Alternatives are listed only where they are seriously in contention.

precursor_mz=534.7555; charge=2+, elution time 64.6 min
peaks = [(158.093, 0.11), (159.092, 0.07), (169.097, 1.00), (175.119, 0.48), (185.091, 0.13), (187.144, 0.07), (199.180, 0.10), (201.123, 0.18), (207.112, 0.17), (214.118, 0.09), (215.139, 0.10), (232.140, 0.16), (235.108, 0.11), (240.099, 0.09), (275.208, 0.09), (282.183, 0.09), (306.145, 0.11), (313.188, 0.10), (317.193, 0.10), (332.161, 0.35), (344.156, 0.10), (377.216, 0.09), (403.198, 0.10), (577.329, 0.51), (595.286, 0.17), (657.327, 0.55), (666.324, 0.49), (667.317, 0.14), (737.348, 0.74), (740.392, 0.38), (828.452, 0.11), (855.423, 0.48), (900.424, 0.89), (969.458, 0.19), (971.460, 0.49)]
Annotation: 175.119 -> y1; 232.140 -> y2; 595.286 -> y5; 666.324 -> y6; 900.424 -> y8; 971.460 -> y9; 169.097 -> b2; 332.161 -> b3; 403.198 -> b4; 158.093 -> y1-NH3; 344.156 -> y3-NH3; 207.112 -> int AY-CO; 235.108 -> int AY; 306.145 -> int AYA
Call: PAYAAYAEGR
Conf.: highly likely
Lower-ranked matches: none close
Elemental formula: C48H69N13O15
Intensity explained: 52%
Backbone bonds with an ion: 7 of 9
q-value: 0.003
Termini: one end was not made by the enzyme
Order not shown by the fragments: Y6-E8

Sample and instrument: Experimental condition: organism: Trichodesmium; material: colonies of mixed morphology; setting: open ocean surface, subtropical Atlantic; extract: SDS protein extract, tryptic digest. enzyme=trypsin. Source instrument: Q Exactive HF.